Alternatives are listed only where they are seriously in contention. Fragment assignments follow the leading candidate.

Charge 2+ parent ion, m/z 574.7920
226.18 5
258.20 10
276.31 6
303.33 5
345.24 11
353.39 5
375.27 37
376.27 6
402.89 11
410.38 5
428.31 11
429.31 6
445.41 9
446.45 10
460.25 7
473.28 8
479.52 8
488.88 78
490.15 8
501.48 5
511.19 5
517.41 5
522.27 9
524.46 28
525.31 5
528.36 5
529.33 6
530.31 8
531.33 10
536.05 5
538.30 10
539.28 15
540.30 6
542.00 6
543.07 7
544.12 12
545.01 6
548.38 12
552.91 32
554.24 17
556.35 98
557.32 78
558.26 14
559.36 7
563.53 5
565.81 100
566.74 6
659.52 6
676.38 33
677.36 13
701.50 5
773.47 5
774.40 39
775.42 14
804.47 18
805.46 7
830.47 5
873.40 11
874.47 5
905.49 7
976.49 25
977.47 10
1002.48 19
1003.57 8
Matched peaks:
  258.20 y2-18
  276.31 y2
  345.24 b4
  375.27 y3
  376.27 y3 isotope
  402.89 y7^2
  460.25 y8^2
  473.28 b5
  488.88 y9^2
  490.15 y4
  524.46 y10^2
  554.24 b6-18
  565.81 precursor-18^2
  676.38 y6
  677.36 y6 isotope
  774.40 b8
  775.42 b8 isotope
  804.47 y7
  805.46 y7 isotope
  873.40 b9
  874.47 b9 isotope
  976.49 y9
  977.47 y9 isotope
  1002.48 b10
  1003.57 b10 isotope
Putative peptide: TAGDKVSDVEK (confident, 99%)
Mods: none; Precursor mass error: -2.3 ppm; Backbone bonds with an ion: 9 of 10; Precursor neutral mass: 1147.569 Da

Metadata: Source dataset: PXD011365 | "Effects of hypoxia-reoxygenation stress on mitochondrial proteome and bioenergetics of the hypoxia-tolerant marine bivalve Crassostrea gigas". Material from Magallana gigas was analysed. Sample details: material: gill mitochondria; extract: phosphoprotein-enriched mitochondrial proteins. The peptides result from digestion with trypsin. Fragment m/z values are accurate only to about 0.5.